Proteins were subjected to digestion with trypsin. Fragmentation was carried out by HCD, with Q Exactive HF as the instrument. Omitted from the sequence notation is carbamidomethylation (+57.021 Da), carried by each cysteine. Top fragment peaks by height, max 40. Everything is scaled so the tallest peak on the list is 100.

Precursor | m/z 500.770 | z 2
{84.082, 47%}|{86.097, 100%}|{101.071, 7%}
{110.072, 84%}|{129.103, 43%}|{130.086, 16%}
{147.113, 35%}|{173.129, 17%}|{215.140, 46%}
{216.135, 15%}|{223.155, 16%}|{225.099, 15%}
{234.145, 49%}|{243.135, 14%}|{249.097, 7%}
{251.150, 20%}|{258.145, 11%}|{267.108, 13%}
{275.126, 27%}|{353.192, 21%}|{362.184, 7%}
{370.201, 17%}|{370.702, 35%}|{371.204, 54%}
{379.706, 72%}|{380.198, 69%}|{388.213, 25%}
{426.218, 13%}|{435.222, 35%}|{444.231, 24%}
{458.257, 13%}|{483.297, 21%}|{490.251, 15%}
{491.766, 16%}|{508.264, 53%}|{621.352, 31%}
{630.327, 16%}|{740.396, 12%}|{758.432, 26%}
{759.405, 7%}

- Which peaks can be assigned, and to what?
  84.082 (K-NH3 immonium), 86.097 (L/I immonium), 110.072 (H immonium), 129.103 (y1-H2O), 130.086 (y1-NH3), 147.113 (y1), 215.140 (a2), 216.135 (y2-H2O), 223.155 (int(HI-CO)), 225.099 (int(HS)), 234.145 (y2), 243.135 (b2), 249.097 (int(EH-H2O)), 251.150 (int(HI)), 267.108 (int(EH)), 275.126 (int(HH)), 353.192 (y3-H2O), 362.184 (b3-H2O), 370.702 (y6-H2O^2+), 371.204 (y3), 379.706 (y6^2+), 380.198 (b3), 435.222 (y7-H2O^2+), 444.231 (y7^2+), 490.251 (y4-H2O), 491.766 (prec-H2O^2+), 508.264 (y4), 621.352 (y5), 630.327 (b5), 740.396 (y6-H2O)

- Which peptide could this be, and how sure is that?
  1. IEHIHHSK 0.99